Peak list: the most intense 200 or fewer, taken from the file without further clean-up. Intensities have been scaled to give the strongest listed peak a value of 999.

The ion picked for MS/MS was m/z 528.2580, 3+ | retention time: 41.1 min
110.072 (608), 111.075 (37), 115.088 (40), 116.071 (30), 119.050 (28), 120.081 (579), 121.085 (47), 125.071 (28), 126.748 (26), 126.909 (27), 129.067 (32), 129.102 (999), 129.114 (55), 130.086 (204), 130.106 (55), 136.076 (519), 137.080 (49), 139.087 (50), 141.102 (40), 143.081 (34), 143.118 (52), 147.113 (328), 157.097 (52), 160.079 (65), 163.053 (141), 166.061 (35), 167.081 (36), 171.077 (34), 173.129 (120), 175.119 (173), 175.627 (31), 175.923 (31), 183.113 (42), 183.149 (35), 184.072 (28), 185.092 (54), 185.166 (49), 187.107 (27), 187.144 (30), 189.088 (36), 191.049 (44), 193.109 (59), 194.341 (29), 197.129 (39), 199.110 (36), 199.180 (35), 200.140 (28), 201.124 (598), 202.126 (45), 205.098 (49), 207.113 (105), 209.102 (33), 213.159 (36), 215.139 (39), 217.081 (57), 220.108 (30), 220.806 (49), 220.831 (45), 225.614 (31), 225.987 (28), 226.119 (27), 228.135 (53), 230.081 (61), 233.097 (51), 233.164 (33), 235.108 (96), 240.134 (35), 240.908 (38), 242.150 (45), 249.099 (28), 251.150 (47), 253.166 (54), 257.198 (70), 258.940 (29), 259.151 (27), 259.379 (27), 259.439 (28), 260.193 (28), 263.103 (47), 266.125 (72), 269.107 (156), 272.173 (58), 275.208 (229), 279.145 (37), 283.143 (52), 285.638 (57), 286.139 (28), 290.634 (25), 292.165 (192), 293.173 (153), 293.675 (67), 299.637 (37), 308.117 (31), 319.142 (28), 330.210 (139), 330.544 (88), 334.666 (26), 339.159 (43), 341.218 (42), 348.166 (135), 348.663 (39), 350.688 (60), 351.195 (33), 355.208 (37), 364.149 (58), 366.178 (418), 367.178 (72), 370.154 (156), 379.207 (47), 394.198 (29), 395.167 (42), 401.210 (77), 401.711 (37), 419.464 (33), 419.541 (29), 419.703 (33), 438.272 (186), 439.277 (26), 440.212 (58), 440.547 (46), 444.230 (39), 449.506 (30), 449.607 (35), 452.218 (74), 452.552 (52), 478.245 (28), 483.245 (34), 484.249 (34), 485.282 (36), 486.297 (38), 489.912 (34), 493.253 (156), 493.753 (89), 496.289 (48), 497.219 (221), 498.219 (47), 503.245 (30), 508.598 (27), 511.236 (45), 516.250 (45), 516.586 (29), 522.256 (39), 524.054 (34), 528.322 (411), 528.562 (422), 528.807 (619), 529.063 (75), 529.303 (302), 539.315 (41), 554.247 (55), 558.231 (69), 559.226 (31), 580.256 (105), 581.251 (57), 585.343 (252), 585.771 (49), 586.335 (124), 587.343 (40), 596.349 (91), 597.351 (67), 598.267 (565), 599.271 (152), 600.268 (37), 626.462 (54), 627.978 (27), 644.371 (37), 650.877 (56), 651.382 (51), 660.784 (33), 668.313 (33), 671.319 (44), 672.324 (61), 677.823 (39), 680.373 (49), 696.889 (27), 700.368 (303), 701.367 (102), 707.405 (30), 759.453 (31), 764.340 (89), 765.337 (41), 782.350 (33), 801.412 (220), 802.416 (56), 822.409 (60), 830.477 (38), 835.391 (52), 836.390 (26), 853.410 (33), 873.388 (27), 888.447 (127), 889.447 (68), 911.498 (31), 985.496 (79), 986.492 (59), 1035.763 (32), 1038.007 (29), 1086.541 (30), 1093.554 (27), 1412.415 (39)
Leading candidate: DIHMTPSTDFYKK
Match probability: 99%
Modifications: none | Calculated mass: 1581.7497 Da | Mass error: +1.5 ppm | Backbone bonds with an ion: 12 of 12 | Precursor neutral mass: 1581.752 Da
Peak identities: 110.072 imm. H; 111.075 imm. H isotope; 120.081 imm. F; 121.085 imm. F isotope; 129.102 y1-H2O+; 130.086 y1-NH3+; 130.106 y1-H2O+ isotope; 136.076 imm. Y; 137.080 imm. Y isotope; 147.113 y1+; 157.097 internal PS-CO; 167.081 internal PS-H2O; 171.077 internal ST-H2O; 185.092 internal PS; 189.088 internal ST; 199.110 internal TP; 201.124 a2+; 202.126 a2+ isotope; 217.081 internal TD; 233.097 internal MT; 235.108 internal DF-CO; 251.150 internal IH; 257.198 y2-H2O+; 263.103 internal DF; 269.107 internal HM; 275.208 y2+; 286.139 internal TPS; 290.634 b5-H2O++; 292.165 internal YK; 293.173 y4++; 293.675 y4++ isotope; 299.637 b5++; 339.159 b6-H2O++; 348.166 b6++; 350.688 y5++; 364.149 internal TDF; 366.178 b3+; 367.178 b3+ isotope; 370.154 internal HMT; 401.210 y6++; 401.711 y6++ isotope; 438.272 y3+; 439.277 y3+ isotope; 452.218 y11+++; 452.552 y11+++ isotope; 489.912 y12+++; 493.253 y8++; 493.753 y8++ isotope; 497.219 b4+; 498.219 b4+ isotope; 522.256 precursor-H2O+++; 580.256 b5-H2O+; 585.343 y4+; 598.267 b5+; 599.271 b5+ isotope; 677.823 y11++; 700.368 y5+; 701.367 y5+ isotope; 764.340 b7-H2O+; 765.337 b7-H2O+ isotope; 782.350 b7+; 801.412 y6+; 802.416 y6+ isotope; 888.447 y7+; 889.447 y7+ isotope; 985.496 y8+; 986.492 y8+ isotope; 1086.541 y9+

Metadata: Source organism: Homo sapiens. Experimental condition: strain: HEK293; material: cell lysate; extract: GFP-Trap affinity pull-down. Protease used: trypsin. Recorded with HCD fragmentation (instrument: Q Exactive HF-X).